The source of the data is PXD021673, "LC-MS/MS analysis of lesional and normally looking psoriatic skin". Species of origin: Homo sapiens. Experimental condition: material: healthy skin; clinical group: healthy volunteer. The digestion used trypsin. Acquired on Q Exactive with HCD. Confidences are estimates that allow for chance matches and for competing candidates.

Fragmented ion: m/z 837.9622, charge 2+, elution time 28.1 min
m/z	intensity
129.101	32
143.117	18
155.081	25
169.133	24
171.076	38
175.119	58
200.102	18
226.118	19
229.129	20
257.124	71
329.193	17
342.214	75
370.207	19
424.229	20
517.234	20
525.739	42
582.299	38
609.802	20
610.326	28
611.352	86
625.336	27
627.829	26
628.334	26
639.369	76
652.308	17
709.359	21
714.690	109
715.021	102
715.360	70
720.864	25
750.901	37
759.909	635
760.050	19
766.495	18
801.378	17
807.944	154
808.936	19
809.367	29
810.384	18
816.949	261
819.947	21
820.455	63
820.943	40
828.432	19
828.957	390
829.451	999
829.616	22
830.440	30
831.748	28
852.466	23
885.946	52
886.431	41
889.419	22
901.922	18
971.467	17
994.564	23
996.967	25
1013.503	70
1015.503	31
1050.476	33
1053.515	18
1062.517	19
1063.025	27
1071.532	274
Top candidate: GLPGERGRVGAPGPAGAR, probable, 90%
Modified residues: none
Chemical formula: C70H119N27O21
Theoretical neutral mass: 1673.9074 Da
Share of listed intensity explained: 37%
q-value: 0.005
Protein's organism: Homo sapiens
Peaks accounted for: a2 = 143.117 | y1 = 175.119 | AGA internal = 200.102 | GAP internal = 226.118 | y2-NH3 = 229.129 | b6 = 610.326 | y13++ = 611.352 | y7 = 625.336 | b17++ = 750.901 | p-H2O++ = 828.957 | p-NH3++ = 829.451 | y10 = 852.466